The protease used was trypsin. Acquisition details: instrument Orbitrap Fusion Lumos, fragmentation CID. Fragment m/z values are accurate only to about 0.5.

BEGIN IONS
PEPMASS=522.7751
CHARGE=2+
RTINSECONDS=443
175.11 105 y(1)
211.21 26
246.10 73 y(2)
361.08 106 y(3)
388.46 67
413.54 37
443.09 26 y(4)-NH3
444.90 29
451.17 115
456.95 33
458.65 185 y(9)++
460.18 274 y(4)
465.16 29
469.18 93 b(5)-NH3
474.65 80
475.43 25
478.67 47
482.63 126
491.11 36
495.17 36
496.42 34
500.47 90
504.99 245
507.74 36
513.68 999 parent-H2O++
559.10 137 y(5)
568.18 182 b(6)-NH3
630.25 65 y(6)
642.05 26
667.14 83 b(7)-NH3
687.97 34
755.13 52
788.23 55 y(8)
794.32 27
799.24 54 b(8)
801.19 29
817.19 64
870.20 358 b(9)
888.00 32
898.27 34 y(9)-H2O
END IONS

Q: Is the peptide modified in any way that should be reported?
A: None to report.

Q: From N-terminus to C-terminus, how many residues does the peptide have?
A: Number of residues: 10.

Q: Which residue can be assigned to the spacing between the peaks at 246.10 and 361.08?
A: The gap equals 114.98 and corresponds to aspartate (D), which has a residue mass of 115.03.

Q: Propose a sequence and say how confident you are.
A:
1) QQASAVVDAR (prob. 0.99)

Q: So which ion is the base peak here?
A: For m/z 513.68, the assignment is parent-H2O++: the whole peptide after loss of water.

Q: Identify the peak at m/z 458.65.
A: At m/z 458.65: y(9)++, corresponding to the last 9 residues (QASAVVDAR), charge 2+.